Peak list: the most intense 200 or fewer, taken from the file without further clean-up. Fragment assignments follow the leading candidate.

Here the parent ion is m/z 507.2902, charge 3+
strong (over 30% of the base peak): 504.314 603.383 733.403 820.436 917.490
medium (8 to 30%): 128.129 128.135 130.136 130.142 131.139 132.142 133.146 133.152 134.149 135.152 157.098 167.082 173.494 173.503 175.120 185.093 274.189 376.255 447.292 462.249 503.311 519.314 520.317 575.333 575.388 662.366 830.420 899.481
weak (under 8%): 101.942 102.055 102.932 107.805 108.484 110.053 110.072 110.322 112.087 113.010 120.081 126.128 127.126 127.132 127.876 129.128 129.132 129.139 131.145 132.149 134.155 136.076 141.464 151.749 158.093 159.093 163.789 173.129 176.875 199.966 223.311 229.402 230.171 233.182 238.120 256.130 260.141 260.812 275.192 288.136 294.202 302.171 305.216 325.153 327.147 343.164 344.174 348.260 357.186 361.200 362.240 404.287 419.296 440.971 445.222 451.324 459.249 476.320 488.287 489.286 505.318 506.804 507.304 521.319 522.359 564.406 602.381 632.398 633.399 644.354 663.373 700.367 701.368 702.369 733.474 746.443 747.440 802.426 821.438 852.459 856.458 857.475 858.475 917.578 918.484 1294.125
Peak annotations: 175.120 (y_1) | 361.200 (y_2) | 462.249 (y_3) | 575.333 (y_4) | 662.366 (y_5) | 733.403 (y_6) | 820.436 (y_7) | 917.490 (y_8) | 459.249 (y_8²⁺) | 376.255 (b_1) | 447.292 (b_2) | 504.314 (b_3) | 603.383 (b_4) | 158.093 (y_1-NH3) | 344.174 (y_2-NH3) | 445.222 (y_3-NH3) | 644.354 (y_5-H2O) | 802.426 (y_7-H2O) | 899.481 (y_8-H2O) | 348.260 (a_1) | 419.296 (a_2) | 476.320 (a_3) | 575.388 (a_4) | 157.098 (internal-GV) | 167.082 (internal-PS-H2O) | 185.093 (internal-PS) | 238.120 (internal-PSA-H2O) | 256.130 (internal-PSA) | 260.141 (internal-TW-CO) | 288.136 (internal-TW) | 302.171 (internal-SIT) | 343.164 (internal-PSAS) | 112.087 (R-NH3 immonium) | 159.093 (W immonium) | 305.216 (intact tag) | 126.128 (tag reporter) | 127.126 (tag reporter) | 127.132 (tag reporter) | 128.129 (tag reporter) | 128.135 (tag reporter) | 129.128 (tag reporter) | 129.132 (tag reporter) | 129.139 (tag reporter) | 130.136 (tag reporter) | 130.142 (tag reporter) | 131.139 (tag reporter) | 131.145 (tag reporter) | 132.142 (tag reporter) | 132.149 (tag reporter) | 133.146 (tag reporter) | 133.152 (tag reporter) | 134.149 (tag reporter) | 134.155 (tag reporter) | 135.152 (tag reporter) | 505.318 (b_3 M+1) | 663.373 (y_5 M+1) | 821.438 (y_7 M+1)
Candidate peptides:
#1 (+304.21)-AAGVPSASITWR (prob. 99%)
Precursor mass error: +0.6 ppm
Intensity explained: 75%
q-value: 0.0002
Protein's organism: Mus musculus
Residues the ladder does not order: none

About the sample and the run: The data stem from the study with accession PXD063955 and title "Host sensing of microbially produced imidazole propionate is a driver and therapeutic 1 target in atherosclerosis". Organism(s): Mus musculus. Digest: trypsin. Note that the data were acquired on Orbitrap Fusion with HCD fragmentation.